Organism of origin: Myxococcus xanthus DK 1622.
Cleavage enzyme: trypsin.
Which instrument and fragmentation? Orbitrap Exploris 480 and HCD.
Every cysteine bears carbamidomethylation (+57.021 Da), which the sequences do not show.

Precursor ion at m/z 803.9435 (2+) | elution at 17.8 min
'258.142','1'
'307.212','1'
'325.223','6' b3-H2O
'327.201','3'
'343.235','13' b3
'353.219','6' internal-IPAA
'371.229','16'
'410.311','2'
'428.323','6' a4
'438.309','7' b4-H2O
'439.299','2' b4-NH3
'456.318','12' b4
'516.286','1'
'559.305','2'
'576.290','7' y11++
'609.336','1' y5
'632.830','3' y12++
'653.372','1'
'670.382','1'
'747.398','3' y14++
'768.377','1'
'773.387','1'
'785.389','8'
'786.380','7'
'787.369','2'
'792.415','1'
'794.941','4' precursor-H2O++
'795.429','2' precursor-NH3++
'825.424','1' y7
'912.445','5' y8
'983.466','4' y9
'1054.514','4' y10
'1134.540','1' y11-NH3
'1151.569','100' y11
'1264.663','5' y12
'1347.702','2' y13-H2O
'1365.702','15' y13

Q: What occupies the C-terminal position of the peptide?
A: That is arginine (R).

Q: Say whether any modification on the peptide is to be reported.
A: Negative.

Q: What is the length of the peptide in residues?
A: Residue count: 15.

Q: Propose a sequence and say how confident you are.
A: LKTIPAASSEYTVAR, 99%

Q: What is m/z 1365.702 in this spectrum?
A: You are looking at y13 at m/z 1365.702, which corresponds to the last 13 residues (TIPAASSEYTVAR), charge 1+.